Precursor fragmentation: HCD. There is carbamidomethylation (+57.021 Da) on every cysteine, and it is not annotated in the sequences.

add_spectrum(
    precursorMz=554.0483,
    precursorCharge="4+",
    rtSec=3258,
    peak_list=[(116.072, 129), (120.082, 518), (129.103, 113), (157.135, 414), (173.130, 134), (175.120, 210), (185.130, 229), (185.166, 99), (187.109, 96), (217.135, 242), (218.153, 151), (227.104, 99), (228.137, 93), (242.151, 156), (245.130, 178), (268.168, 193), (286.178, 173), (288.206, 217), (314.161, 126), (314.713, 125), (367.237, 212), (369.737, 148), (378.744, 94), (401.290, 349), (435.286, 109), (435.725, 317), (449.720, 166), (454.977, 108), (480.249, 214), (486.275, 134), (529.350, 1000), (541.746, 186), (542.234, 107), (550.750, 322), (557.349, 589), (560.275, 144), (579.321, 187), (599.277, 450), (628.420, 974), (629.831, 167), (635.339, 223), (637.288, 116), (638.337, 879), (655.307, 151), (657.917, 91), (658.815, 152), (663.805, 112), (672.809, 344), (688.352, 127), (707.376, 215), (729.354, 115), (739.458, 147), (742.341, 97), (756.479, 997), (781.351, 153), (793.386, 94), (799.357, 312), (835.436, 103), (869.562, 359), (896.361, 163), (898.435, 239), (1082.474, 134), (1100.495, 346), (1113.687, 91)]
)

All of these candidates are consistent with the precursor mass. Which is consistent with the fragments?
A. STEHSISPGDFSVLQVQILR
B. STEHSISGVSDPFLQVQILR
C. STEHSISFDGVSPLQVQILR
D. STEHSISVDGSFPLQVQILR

STEHSISGVSDPFLQVQILR, choice B.

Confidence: 0.99
Annotated peaks:
F immonium	120.08
y1	175.12
internal-VS	187.11
internal-PF-CO	217.14
internal-QV	228.14
internal-LQ	242.15
internal-PF	245.13
y2	288.21
y5++	314.71
y6++	378.74
y3	401.29
y7++	435.29
b9++	449.72
internal-PFLQ	486.28
y4	529.35
b11-H2O++	541.75
b11++	550.75
y9++	557.35
b12++	599.28
y5	628.42
b6	655.31
b13-H2O++	663.81
b13++	672.81
b14++	729.35
y6-NH3	739.46
b7	742.34
y6	756.48
b8-H2O	781.35
b15++	793.39
b8	799.36
y7	869.56
b9	898.44
b11-H2O	1082.47
b11	1100.50
y9	1113.69